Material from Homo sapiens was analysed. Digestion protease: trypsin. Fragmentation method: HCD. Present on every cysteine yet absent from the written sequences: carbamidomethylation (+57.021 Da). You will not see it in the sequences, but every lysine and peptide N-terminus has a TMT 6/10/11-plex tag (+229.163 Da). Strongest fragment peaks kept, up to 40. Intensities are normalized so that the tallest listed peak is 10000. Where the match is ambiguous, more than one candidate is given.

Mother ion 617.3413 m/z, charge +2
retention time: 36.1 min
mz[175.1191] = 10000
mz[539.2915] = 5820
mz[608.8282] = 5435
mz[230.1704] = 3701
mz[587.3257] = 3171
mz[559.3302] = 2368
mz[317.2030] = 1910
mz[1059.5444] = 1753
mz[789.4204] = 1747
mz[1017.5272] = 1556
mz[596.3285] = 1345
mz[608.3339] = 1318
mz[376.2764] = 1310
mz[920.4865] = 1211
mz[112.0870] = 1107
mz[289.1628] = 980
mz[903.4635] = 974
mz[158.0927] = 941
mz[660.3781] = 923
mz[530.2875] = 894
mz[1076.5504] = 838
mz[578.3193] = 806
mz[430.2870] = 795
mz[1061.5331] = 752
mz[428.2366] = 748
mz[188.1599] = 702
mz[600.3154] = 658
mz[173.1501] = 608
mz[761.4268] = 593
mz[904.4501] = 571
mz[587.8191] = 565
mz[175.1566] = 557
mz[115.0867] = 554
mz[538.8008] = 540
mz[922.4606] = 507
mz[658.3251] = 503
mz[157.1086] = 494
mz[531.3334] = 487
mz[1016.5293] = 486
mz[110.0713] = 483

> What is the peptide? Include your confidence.
SLETENRR
Confidence: 99%

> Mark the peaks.
112.09 -> R-NH3 immonium; 157.11 -> y1-H2O+; 158.09 -> y1-NH3+; 175.12 -> y1+; 230.17 -> whole tag; 317.20 -> b1+; 428.24 -> y3-NH3+; 430.29 -> b2+; 530.29 -> b7++; 531.33 -> a3+; 559.33 -> b3+; 608.33 -> prec-H2O++; 608.83 -> prec-NH3++; 658.33 -> y5-NH3+; 660.38 -> b4+; 761.43 -> a5+; 789.42 -> b5+; 903.46 -> b6+